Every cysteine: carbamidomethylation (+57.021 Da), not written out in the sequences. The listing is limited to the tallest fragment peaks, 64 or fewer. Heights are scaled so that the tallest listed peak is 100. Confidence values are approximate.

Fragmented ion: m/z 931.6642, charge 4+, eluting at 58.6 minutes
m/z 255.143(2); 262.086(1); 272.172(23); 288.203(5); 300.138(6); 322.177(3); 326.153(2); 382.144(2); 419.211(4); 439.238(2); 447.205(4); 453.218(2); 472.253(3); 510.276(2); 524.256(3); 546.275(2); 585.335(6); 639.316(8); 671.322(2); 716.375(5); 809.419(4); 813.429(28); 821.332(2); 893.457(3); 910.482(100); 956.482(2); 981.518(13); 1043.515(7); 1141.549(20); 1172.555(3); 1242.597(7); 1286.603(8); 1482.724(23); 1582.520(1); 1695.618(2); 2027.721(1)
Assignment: QIPMAFVCDKDRDCSDGEDELTCAPPMIAEPR, good, 90%
Modifications: only the fixed ones
Molecular formula: C153H243N43O55S5
Cleavages seen: 9 of 31
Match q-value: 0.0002
Measured neutral mass: 3722.628 Da
Residues whose order the peaks leave open: Q1-L21, A29-E30, P31-R32
Ions assigned: 910.482 is y8 | 813.429 is y7 | 272.172 is y2 | 1141.549 is y10 | 981.518 is y9 | 639.316 is PPMIAE internal | 1242.597 is y11 | 300.138 is PMA internal | 585.335 is y5 | 716.375 is y6 | 447.205 is PMAF internal | 472.253 is y4 | 524.256 is b5-NH3 | 1172.555 is b10-H2O | 322.177 is b3-NH3 | 893.457 is y8-NH3 | 671.322 is b6-NH3 | 510.276 is PPMIA internal | 546.275 is PMAFV internal | 326.153 is PPM internal | 255.143 is y2-NH3 | 453.218 is b4-NH3 | 439.238 is PPMI internal | 262.086 is TC internal

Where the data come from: Species: Schistosoma mansoni. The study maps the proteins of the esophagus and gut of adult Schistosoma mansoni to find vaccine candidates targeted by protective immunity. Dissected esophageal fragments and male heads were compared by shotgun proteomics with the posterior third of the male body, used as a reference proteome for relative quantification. Recorded for this sample: material: esophageal fragment; time: adult, 45 days after mouse infection. Peptides were produced with trypsin as the protease.